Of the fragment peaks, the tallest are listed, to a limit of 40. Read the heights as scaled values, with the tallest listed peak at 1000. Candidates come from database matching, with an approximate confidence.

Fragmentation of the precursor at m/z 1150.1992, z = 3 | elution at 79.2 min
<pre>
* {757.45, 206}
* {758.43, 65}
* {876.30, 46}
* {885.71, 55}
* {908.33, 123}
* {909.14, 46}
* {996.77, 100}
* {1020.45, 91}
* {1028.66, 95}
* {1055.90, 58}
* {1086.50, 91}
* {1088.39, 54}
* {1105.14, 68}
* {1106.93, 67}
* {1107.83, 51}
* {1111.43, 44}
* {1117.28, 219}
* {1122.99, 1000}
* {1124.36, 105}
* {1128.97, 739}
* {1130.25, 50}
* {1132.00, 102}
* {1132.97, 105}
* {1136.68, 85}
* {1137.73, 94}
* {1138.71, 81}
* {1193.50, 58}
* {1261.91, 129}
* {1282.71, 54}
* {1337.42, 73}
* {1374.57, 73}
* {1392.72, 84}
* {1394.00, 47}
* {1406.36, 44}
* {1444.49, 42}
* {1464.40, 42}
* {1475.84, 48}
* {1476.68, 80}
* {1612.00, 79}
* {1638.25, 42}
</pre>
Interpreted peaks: 757.45 = y6 | 885.71 = y7 +K | 1028.66 = y17++ | 1086.50 = y18++ +D | 1136.68 = y19++ +T | 1193.50 = y20++ +I | 1261.91 = y21++ +H | 1475.84 = y24++ +NWQ | 1392.72 = b12 | 1137.73 = b19-H2O++ | 1337.42 = b23-H2O++ | 908.33 = y15++ or b8-H2O | 758.43 = y6 isotope
Interpretation: EGSSHNWQHITDQIGM(+15.99)FC(+57.02)FTGLKPEQVER with an M+1 precursor
Posterior probability: 80%
Competing matches: EGSSHNWQHITDQ(+0.98)IGM(+15.99)FC(+57.02)FTGLKPEQVER, probability 5%
Source protein: Aspartate aminotransferase, mitochondrial (Got2, P05202)

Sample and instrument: Material from Mus musculus was analysed. Soleus muscle proteins, apparently split into soluble and insoluble fractions, tryptic digestion, LC-MS/MS data-dependent acquisition on LTQ Orbitrap Elite; Mascot search against UniProt, 1% FDR; label-free quantification in Progenesis. The proteins underwent trypsin digestion. These are CID spectra acquired on LTQ Orbitrap Elite. Expect fragment mass errors of up to 0.5 m/z.